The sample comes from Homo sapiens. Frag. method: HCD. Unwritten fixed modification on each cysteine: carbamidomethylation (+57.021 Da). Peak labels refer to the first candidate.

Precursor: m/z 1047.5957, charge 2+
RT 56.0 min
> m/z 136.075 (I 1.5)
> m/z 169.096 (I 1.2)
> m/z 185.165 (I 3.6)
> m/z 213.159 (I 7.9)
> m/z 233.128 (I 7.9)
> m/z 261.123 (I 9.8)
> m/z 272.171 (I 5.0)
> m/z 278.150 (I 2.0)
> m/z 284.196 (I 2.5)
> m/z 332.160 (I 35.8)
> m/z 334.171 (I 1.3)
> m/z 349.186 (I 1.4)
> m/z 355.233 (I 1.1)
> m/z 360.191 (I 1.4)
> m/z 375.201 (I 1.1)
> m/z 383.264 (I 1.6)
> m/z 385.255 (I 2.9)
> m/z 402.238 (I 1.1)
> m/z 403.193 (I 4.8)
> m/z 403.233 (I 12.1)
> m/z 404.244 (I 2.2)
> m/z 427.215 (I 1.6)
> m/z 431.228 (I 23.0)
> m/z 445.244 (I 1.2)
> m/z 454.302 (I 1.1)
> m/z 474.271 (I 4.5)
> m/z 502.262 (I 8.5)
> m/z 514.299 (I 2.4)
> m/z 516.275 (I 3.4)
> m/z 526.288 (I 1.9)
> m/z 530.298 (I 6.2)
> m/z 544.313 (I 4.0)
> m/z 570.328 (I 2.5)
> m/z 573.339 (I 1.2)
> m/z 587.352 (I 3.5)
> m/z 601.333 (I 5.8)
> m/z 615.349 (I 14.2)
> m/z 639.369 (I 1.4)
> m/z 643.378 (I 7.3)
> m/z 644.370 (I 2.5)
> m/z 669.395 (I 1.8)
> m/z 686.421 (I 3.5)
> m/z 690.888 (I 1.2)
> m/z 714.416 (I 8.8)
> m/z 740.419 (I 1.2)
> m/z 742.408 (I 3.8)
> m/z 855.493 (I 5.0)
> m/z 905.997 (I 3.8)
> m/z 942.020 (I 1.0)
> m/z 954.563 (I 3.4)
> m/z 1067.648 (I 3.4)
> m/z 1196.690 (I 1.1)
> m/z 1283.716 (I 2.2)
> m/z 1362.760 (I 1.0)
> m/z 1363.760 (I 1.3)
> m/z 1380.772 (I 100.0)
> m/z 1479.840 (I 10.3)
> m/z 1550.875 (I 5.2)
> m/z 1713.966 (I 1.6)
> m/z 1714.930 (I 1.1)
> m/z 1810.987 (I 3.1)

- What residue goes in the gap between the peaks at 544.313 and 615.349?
  The spacing of 71.036 matches alanine (A), whose residue mass is 71.037.

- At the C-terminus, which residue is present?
  Arginine, i.e. R.

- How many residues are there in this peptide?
  Its length is 19 residues.

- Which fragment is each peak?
  136.075 [imm(Y)], 169.096 [internal AP], 185.165 [a2], 213.159 [b2], 233.128 [internal PY-28], 261.123 [internal PY], 272.171 [y2], 284.196 [b3], 332.160 [internal APY], 385.255 [y3], 427.215 [internal PSEL], 431.228 [internal PYAV], 445.244 [internal LAPY], 514.299 [y4], 526.288 [internal PSELV], 544.313 [b5], 587.352 [a6], 615.349 [b6], 639.369 [internal PSELVL], 686.421 [a7], 690.888 [y12^2], 714.416 [b7], 740.419 [y13^2], 742.408 [y6], 855.493 [y7], 905.997 [y16^2], 954.563 [y8], 1067.648 [y9], 1196.690 [y10], 1283.716 [y11], 1362.760 [y12-18], 1363.760 [y12-18 iso1], 1380.772 [y12], 1479.840 [y13], 1550.875 [y14], 1810.987 [y16]

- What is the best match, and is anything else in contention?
  VLAPYAVPSELVLVEEIPR (0.99)

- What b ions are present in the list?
  b2, b3, b5, b6 and b7.

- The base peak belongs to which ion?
  m/z: 1380.772 | Ion: y12 | Description: the last 12 residues (PSELVLVEEIPR), charge 1+